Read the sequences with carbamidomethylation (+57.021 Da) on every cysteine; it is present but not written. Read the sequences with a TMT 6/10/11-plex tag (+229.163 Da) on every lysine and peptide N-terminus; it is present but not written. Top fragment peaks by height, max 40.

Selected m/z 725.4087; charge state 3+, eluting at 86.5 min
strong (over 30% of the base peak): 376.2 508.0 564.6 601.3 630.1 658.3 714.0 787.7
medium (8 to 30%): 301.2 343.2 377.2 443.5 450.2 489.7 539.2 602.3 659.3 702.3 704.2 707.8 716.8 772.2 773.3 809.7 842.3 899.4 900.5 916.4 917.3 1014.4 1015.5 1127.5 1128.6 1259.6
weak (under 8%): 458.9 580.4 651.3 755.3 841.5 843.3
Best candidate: LPLGGFAELMGSNGPQK, probability 0.99
Modified residues: only the fixed ones; Molecular formula: C92[13C]8H162N22[15N]2O27S; Precursor mass error: +3.3 ppm; Cleavages seen: 8 of 16; Protein: NEDD4-like E3 ubiquitin-protein ligase WWP1 (WWP1, Q9H0M0); Taxon: Homo sapiens; Observed mass: 2173.204 Da; Order not fixed by the main ion series: P2-E8, G11-S12, P15-Q16
What each peak is:
mz,ion
376.2,y1
601.3,y3
301.2,y3(2+)
658.3,y4
458.9,y7(2+)
343.2,b1
1014.4,b8
508.0,b8(2+)
1127.5,b9
564.6,b9(2+)
630.1,b10(2+)
702.3,b12(2+)
787.7,b14(2+)
900.5,b16(2+)
755.3,y5-NH3
841.5,y6-H2O
842.3,y6-NH3
899.4,y7-NH3
916.4,y7 or y16(2+)
377.2,y1+i
602.3,y3+i
659.3,y4+i

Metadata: Origin (species): Homo sapiens. The proteins had been digested by trypsin. Peptide fragmentation: CID. MS2 resolution: low (0.5 m/z tolerance).